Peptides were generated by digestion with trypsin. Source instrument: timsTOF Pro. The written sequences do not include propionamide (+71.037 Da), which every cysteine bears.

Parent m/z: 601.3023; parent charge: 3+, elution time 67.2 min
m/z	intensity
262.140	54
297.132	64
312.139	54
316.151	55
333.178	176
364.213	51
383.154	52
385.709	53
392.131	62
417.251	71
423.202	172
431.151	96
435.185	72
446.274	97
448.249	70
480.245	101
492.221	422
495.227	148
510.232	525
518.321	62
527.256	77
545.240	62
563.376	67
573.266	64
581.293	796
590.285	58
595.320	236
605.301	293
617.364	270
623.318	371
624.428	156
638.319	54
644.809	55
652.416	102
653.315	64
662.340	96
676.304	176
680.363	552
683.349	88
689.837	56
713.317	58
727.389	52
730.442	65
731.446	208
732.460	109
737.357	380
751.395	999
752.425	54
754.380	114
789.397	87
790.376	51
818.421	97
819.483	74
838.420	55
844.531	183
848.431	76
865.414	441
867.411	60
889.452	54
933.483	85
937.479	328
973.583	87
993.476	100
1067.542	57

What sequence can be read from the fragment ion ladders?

In neutral form, the 3+ precursor at m/z 601.3023 has a mass of 1800.885 Da.

For the y series, read from the C-terminus and start from water plus a proton (19.018):
y2 262.140: +243.122 = a mass that would fit D + K, or R + S
y3 333.178: +71.038 = A
y4 480.245: +147.067 = F
y5 581.293: +101.048 = T
y6 680.363: +99.070 = V
y7 751.395: +71.032 = A
y8 937.479: +186.084 = W
Last y ion to whole peptide (MH+): 864.41 = a stretch of undetermined residues

b ladder as read from the N-terminus, with a proton (1.007) as the base:
b? 423.202: +422.195 = a stretch of undetermined residues
b? 510.232: +87.030 = S
b? 623.318: +113.086 = L/I
b? 737.357: +114.039 = N
b? 865.414: +128.057 = Q

Reading, N- to C-terminus: (422.195 Da)SLNQWAVTFA(243.122 Da) (unresolved stretches are given as masses). Any L could be I.

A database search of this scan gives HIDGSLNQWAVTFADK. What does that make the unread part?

Gap 422.195 -> HIDG (422.191)
Gap 243.122 -> DK (243.122)
Whole peptide: calculated 1800.879 Da, measured 1800.885.

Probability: 0.99
Matched peaks: 262.140 y2 | 333.178 y3 | 480.245 y4 | 581.293 y5 | 680.363 y6 | 751.395 y7 | 937.479 y8 | 590.285 y10^2 | 423.202 b4 | 510.232 b5 | 623.318 b6 | 737.357 b7 | 865.414 b8 | 316.151 y3-17 | 638.319 y11-17^2 | 492.221 b5-18 | 605.301 b6-18 | 653.315 b12-17^2 | 595.320 a6 | 435.185 internal-TFAD